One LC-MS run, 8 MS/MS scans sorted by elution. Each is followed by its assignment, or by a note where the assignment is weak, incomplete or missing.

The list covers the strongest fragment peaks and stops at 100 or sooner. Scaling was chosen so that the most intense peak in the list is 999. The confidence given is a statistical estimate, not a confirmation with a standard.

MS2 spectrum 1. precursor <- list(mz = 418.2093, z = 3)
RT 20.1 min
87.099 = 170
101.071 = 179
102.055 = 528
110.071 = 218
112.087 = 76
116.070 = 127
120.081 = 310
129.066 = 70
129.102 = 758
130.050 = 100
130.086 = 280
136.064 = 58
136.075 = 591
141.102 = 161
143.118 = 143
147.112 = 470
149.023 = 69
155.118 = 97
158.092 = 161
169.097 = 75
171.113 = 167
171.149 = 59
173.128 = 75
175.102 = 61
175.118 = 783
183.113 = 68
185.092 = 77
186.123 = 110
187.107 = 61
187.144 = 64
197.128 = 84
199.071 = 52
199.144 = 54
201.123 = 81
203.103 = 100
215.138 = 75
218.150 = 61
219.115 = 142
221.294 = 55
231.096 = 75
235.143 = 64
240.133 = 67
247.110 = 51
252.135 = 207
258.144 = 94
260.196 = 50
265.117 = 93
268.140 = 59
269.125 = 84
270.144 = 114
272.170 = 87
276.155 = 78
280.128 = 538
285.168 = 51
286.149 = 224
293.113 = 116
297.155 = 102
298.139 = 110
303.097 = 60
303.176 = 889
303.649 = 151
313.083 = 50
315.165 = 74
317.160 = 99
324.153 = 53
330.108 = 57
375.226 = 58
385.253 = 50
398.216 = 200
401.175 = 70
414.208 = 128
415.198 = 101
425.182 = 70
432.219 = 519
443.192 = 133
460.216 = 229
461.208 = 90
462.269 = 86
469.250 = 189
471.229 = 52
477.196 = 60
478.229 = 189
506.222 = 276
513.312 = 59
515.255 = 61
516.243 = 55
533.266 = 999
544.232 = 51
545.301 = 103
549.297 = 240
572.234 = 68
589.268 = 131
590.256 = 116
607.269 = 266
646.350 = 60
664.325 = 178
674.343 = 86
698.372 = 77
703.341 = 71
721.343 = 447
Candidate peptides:
1. EK(cam)YEITEQR (confidence 70%)
2. anything else (confidence 30%)
Assigned peaks: 101.071 [Q immonium]; 102.055 [a1]; 112.087 [R-NH3 immonium]; 136.075 [Y immonium]; 158.092 [y1-NH3]; 175.118 [y1]; 187.144 [internal-IT-CO]; 197.128 [internal-IT-H2O]; 203.103 [internal-TE-CO]; 215.138 [internal-IT]; 231.096 [internal-TE]; 265.117 [internal-YE-CO]; 285.168 [y2-H2O]; 286.149 [y2-NH3]; 293.113 [internal-YE]; 297.155 [b2-H2O]; 298.139 [b2-NH3]; 303.176 [y2]; 315.165 [b2]; 414.208 [y3-H2O]; 432.219 [y3]; 460.216 [b3-H2O]; 478.229 [b3]; 515.255 [y4-H2O]; 516.243 [y4-NH3]; 533.266 [y4]; 607.269 [b4]; 646.350 [y5]

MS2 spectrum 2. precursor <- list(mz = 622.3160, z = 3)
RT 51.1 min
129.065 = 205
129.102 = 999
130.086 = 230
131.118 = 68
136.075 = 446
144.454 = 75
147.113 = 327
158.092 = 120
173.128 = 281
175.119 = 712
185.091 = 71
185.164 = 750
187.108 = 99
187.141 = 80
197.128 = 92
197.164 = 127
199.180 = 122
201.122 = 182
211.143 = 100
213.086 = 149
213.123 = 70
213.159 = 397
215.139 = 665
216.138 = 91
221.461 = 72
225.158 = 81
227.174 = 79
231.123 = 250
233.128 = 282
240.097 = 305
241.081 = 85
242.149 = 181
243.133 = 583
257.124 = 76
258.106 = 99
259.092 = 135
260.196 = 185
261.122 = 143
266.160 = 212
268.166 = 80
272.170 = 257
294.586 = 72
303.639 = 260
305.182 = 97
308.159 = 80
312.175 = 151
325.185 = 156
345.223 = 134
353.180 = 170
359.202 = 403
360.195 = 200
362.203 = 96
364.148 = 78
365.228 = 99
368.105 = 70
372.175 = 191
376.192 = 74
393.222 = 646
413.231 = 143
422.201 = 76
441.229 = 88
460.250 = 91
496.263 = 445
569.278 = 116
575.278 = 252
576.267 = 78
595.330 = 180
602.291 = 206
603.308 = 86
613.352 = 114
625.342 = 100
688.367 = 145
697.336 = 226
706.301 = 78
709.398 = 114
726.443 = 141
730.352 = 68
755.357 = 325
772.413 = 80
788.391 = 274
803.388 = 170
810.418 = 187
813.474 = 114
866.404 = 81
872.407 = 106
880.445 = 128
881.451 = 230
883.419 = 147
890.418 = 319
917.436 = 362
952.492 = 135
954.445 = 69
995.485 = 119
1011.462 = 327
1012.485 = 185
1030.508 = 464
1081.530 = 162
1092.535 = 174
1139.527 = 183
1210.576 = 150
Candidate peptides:
1. KHPYVFPDGNANTYIK selected as M+1 (confidence 90%)
Intensity explained: 17% | Protein match: Polypeptide N-acetylgalactosaminyltransferase 14 (GALNT14, Q96FL9) | Protein positions: 338-353
Assigned peaks: 129.102 [y1-H2O]; 130.086 [y1-NH3]; 136.075 [Y immonium]; 147.113 [y1]; 260.196 [y2]; 266.160 [b2]; 569.278 [b10-H2O++]; 625.342 [b5]; 709.398 [y6]; 772.413 [b6]; 880.445 [y8]; 881.451 [y8 13C]; 995.485 [y9]; 1092.535 [y10]

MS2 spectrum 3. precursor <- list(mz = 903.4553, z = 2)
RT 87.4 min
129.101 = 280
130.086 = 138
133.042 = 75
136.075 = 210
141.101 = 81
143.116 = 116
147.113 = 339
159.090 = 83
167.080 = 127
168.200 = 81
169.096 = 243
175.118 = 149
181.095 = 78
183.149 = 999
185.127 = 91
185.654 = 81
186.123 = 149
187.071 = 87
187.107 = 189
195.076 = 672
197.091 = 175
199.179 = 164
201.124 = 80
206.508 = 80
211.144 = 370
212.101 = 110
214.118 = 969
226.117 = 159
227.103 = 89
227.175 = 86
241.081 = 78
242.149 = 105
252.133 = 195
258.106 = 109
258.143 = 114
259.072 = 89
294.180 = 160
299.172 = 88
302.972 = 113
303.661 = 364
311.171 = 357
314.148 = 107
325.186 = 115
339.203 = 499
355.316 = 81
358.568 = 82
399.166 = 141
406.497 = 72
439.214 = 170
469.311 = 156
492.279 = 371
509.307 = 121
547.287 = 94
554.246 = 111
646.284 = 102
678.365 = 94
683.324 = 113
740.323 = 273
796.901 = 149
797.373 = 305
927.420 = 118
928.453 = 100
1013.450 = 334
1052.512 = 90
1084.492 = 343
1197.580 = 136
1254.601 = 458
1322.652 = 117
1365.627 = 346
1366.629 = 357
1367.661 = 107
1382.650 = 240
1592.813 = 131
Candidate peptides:
1. VNPIQGLASK(cm)WDYEK (confidence 75%)
2. anything else (confidence 25%)
Assigned peaks: 129.101 [y1-H2O]; 130.086 [y1-NH3]; 136.075 [Y immonium]; 147.113 [y1]; 159.090 [W immonium]; 186.123 [a2]; 197.091 [b2-NH3]; 214.118 [b2]; 242.149 [internal-GLA]; 258.143 [y2-H2O]; 299.172 [internal-IQG]; 311.171 [b3]; 325.186 [internal-NPI]; 339.203 [internal-PIQ]; 439.214 [y3]; 509.307 [internal-PIQGL]; 554.246 [y4]; 683.324 [y11-NH3++]; 740.323 [y5]; 796.901 [y13++]; 1013.450 [y7]; 1084.492 [y8]; 1197.580 [y9]; 1254.601 [y10]; 1365.627 [y11-NH3]; 1366.629 [y11-NH3 13C]; 1382.650 [y11]; 1592.813 [y13]

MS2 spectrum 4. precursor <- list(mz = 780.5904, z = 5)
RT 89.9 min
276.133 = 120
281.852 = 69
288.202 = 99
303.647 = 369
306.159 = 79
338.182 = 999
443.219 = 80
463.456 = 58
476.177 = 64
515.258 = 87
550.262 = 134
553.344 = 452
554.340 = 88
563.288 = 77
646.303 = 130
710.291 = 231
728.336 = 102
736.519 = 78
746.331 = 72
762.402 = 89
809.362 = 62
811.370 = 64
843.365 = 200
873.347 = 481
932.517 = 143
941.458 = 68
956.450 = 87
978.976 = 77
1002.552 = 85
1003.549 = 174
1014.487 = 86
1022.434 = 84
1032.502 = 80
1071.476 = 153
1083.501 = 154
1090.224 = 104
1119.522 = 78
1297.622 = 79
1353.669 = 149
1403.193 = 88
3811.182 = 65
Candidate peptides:
1. AVAFQNPQTHVIEN(deam)LHAAAYRNALANPLYC(cam)PDYR (confidence 50%)
2. AVAFQNPQTHVIENLHAAAYRNALANPLYC(cam)PDYR selected as M+1 (confidence 35%)
3. anything else (confidence 15%)
Protein match: Cytochrome b-c1 complex subunit 2, mitochondrial (UQCRC2, P22695) | Protein positions: 163-196
Assigned peaks, assuming the first: 276.133 [internal-FQ]; 338.182 [y2]; 550.262 [y4]; 710.291 [y5]; 873.347 [y6]; 978.976 [y16++]; 1014.487 [y17++]; 1083.501 [y8]; 1090.224 [y28+++]; 1353.669 [y23++]; 1403.193 [y24++]

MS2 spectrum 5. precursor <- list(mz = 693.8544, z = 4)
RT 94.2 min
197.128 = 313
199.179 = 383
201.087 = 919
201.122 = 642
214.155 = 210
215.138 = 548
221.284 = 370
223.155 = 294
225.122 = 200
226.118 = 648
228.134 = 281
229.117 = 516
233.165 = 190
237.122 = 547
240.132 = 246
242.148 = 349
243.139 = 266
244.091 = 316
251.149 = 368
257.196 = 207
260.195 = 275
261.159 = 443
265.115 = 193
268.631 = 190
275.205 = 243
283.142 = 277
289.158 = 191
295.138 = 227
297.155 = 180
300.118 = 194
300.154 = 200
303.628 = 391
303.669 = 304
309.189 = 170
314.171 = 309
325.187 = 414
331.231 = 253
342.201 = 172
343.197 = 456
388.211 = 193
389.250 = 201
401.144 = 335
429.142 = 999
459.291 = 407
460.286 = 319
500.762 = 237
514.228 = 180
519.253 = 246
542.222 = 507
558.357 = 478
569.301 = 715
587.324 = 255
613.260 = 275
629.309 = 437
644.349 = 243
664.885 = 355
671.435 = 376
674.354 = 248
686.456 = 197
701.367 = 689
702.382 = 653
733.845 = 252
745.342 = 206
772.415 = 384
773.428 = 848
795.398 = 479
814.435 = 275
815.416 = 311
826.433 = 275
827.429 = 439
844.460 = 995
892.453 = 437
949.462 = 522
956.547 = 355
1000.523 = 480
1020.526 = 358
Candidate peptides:
1. LTQLASGHSHGTFEWVDSM(ox)LVQALK selected as M+1 (confidence 90%)
Intensity explained: 16% | Protein match: Midasin (MDN1, Q9NU22) | Protein positions: 2210-2234
Assigned peaks: 197.128 [b2-H2O]; 215.138 [b2]; 260.195 [y2]; 325.187 [b3-H2O]; 331.231 [y3]; 343.197 [b3]; 459.291 [y4]; 558.357 [y5]; 644.349 [y11-H2O++]; 671.435 [y6]; 733.845 [b14++]; 1020.526 [y9]

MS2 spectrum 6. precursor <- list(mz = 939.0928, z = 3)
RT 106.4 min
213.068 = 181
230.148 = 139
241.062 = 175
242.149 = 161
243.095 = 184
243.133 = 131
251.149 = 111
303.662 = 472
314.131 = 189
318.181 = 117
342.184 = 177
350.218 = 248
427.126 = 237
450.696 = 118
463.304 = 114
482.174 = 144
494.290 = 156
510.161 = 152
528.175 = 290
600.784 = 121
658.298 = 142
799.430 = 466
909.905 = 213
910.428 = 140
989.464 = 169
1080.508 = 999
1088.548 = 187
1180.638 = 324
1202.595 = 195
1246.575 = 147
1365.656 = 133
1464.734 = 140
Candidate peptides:
1. C(pyrocam)PEGTKPMLIFAGDDFDVTEDYRR (confidence 40%)
2. anything else (confidence 60%)
Assigned peaks: 213.068 [a2]; 241.062 [b2]; 342.184 [internal-PML]; 427.126 [b4]; 494.290 [y3]; 510.161 [b5-H2O]; 528.175 [b5]; 600.784 [y9++]; 658.298 [y10++]; 909.905 [y15++]; 1080.508 [y18++]

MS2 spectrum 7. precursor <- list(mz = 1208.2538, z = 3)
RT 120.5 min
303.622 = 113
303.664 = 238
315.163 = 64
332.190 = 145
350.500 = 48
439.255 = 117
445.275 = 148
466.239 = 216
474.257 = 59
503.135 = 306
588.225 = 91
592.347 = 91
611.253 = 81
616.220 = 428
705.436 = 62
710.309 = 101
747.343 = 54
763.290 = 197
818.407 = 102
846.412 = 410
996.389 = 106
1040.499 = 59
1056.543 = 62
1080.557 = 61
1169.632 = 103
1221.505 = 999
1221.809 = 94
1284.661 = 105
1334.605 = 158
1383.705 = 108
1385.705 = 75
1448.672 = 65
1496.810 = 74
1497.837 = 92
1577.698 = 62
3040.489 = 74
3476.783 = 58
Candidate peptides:
1. DRTIC(cam)TVPLIDVINGNTYEIIPQGGGDEDGYAR selected as M+1 (confidence 75%)
2. DRTIC(cam)TVPLIDVIN(deam)GNTYEIIPQGGGDEDGYAR (confidence 10%)
3. anything else (confidence 15%)
Protein match: N-acetylgalactosaminyltransferase 7 (GALNT7, Q86SF2) | Protein positions: 321-353
Assigned peaks, assuming the first: 439.255 [internal-PLID]; 466.239 [y4]; 611.253 [y12++]; 710.309 [y6]; 747.343 [b6]; 846.412 [b7]; 996.389 [y10]; 1056.543 [b9]; 1169.632 [b10]; 1221.505 [y12]; 1284.661 [b11]; 1334.605 [y13]; 1383.705 [b12]; 1496.810 [b13]

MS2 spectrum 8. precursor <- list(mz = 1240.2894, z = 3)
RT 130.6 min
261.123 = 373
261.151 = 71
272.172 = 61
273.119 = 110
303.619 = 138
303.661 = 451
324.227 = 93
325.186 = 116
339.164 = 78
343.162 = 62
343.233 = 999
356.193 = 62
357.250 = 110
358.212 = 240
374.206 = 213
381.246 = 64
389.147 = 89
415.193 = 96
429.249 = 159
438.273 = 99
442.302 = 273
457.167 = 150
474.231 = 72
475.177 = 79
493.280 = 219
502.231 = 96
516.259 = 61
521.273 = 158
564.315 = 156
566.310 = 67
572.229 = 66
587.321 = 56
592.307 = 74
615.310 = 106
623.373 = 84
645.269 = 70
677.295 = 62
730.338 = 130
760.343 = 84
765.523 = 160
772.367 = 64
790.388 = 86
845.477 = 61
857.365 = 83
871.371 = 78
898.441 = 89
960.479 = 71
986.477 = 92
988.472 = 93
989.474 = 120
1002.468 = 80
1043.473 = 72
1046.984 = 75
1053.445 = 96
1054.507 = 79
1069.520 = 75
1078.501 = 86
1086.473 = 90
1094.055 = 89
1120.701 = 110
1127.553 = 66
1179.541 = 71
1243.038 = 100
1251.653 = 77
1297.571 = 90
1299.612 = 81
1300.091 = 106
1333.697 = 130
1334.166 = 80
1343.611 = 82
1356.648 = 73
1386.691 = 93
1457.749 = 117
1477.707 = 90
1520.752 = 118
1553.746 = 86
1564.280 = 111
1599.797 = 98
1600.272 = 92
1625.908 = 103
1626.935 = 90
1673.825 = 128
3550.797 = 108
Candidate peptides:
1. YPLFASGSDDGSVIVC(cam)HGMVYN(deam)DLLQNPLLVPVK (confidence 40%)
2. YPLFASGSDDGSVIVC(cam)HGMVYNDLLQN(deam)PLLVPVK (confidence 10%)
3. anything else (confidence 50%)
Assigned peaks, assuming the first: 261.123 [b2]; 324.227 [internal-PLL]; 325.186 [internal-NPL]; 343.233 [y3]; 356.193 [b3-H2O]; 358.212 [internal-PLF]; 374.206 [b3]; 429.249 [internal-PLFA]; 438.273 [internal-NPLL]; 442.302 [y4]; 493.280 [a4]; 521.273 [b4]; 564.315 [a5]; 592.307 [b5]; 765.523 [y7]; 1046.984 [b20++]; 1053.445 [b10]; 1120.701 [y10]; 1300.091 [b24++]; 1333.697 [y24++]; 1520.752 [y28++]; 1564.280 [y29++]; 1599.797 [y30++]; 1626.935 [y14]

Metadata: Species listed for the study: Caenorhabditis elegans and Homo sapiens. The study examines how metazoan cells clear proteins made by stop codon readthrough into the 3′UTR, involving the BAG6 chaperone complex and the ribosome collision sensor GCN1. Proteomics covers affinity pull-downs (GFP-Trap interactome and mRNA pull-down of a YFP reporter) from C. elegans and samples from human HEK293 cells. Digestion: trypsin. Fragment spectra were generated by HCD and measured on Q Exactive HF.